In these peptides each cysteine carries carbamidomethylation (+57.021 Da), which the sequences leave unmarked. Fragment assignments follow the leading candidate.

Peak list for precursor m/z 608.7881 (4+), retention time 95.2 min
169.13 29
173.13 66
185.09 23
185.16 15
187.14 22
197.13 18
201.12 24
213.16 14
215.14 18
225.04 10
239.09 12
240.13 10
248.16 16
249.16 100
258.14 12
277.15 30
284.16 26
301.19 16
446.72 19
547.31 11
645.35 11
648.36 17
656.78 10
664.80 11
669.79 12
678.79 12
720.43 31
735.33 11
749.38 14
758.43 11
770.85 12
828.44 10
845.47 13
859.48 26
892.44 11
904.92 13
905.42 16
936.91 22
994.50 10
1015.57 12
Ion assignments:
249.16 a2
258.14 y2-H2O
277.15 b2
284.16 internal-SPV
446.72 y8(2+)
547.31 y5
648.36 y6
828.44 y8-CH4SO
892.44 y8
904.92 y19-CH4SO(2+)
905.42 y19-CH4SO(2+)+i
936.91 y19(2+)
Rank 1: YLSPVSAEGAQGGTIAPM[Oxidation]TGTIEK plus a calcium ion in place of two protons (+37.947 Da), site not determined
Conf.: 40%
Observed mass: 2431.123 Da

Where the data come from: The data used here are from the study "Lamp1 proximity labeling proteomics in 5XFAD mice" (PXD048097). The sample was obtained from Mus musculus. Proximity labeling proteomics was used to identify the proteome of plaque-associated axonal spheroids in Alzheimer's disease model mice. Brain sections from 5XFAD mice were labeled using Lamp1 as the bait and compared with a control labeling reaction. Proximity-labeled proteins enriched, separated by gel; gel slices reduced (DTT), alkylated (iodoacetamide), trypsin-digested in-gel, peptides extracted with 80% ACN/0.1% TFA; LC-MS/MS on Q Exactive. Proteolytic enzyme: trypsin. The instrument in this experiment was Q Exactive; ions were fragmented by HCD.